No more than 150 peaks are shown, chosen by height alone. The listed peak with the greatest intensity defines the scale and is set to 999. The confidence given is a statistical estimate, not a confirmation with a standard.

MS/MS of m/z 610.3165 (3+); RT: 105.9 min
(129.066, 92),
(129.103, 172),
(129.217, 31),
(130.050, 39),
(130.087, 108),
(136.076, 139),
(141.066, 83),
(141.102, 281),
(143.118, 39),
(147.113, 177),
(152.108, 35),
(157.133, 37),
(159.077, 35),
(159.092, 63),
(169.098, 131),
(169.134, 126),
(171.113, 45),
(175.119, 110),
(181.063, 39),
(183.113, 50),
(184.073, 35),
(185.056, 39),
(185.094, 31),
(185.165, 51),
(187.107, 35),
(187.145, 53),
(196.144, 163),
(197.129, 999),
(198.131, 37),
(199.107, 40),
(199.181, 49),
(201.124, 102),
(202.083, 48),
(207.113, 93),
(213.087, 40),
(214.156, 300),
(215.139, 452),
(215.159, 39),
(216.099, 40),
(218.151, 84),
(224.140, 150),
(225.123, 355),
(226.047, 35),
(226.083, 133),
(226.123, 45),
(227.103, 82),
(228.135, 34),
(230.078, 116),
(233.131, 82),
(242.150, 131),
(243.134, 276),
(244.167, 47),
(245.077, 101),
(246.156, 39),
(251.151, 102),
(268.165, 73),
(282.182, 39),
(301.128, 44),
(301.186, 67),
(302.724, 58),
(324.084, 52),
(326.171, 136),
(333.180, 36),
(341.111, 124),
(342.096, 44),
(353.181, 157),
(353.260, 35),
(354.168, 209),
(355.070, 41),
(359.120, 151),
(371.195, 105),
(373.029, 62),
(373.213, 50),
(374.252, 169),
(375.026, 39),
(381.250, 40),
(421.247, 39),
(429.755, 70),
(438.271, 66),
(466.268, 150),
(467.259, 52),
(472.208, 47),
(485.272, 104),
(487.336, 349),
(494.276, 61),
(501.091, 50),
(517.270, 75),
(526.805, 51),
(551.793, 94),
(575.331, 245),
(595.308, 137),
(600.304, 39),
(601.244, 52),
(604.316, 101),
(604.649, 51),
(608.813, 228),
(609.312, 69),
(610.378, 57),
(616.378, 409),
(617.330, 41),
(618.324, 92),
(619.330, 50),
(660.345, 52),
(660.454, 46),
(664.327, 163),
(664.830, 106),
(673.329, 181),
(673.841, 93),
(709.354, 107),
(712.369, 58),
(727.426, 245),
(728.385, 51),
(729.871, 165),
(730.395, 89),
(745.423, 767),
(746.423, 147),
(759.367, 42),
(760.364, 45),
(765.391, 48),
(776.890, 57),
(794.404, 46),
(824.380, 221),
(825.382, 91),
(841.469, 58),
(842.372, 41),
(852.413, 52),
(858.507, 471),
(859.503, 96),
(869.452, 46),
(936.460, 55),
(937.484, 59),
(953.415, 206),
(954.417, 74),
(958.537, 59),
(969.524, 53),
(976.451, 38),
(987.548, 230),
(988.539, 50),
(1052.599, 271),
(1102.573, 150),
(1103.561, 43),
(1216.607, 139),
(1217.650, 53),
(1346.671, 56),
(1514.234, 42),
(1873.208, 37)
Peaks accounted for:
* 147.113 = y1
* 218.151 = y2
* 374.252 = y3
* 487.336 = y4
* 244.167 = y4^2+
* 616.378 = y5
* 745.423 = y6
* 373.213 = y6^2+
* 858.507 = y7
* 429.755 = y7^2+
* 987.548 = y8
* 494.276 = y8^2+
* 1102.573 = y9
* 551.793 = y9^2+
* 1216.607 = y10
* 673.329 = y11^2+
* 729.871 = y12^2+
* 794.404 = y13^2+
* 242.150 = b2
* 371.195 = b3
* 129.103 = y1-H2O
* 130.087 = y1-NH3
* 201.124 = y2-NH3
* 728.385 = y6-NH3
* 841.469 = y7-NH3
* 421.247 = y7-NH3^2+
* 969.524 = y8-H2O
* 485.272 = y8-H2O^2+
* 600.304 = y10-NH3^2+
* 664.327 = y11-H2O^2+
* 224.140 = b2-H2O
* 225.123 = b2-NH3
* 353.181 = b3-H2O
* 354.168 = b3-NH3
* 466.268 = b4-H2O
* 467.259 = b4-NH3
* 595.308 = b5-H2O
* 709.354 = b6-H2O
* 824.380 = b7-H2O
* 953.415 = b8-H2O
* 214.156 = a2
* 604.316 = precursor-H2O^3+
* 202.083 = int ND-CO
* 215.139 = int LE-CO
* 230.078 = int ND
* 243.134 = int LE
* 245.077 = int DE
* 341.111 = int END-H2O
* 359.120 = int END
* 472.208 = int LEND
* 215.159 = a2 iso1
* 604.649 = precursor-H2O^3+ iso1
* 664.830 = y11-H2O^2+ iso1
* 746.423 = y6 iso1
* 825.382 = b7-H2O iso1
* 859.503 = y7 iso1
* 954.417 = b8-H2O iso1
Peptide: QLELENDELEELRAK [secure, 99%]
Elemental formula: C77H129N21O30
Calculated monoisotopic mass: 1827.9214 Da
Bond coverage: 13 of 14
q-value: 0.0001
Protein: Myosin-11 (nmy-1, Q20641)
Protein's organism: Caenorhabditis elegans
Observed mass: 1827.928 Da

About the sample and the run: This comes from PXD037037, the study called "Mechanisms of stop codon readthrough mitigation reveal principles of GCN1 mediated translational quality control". The study covers Caenorhabditis elegans and Homo sapiens. The digesting enzyme was trypsin. The fragmentation method was HCD, and the measurements were made on Q Exactive HF.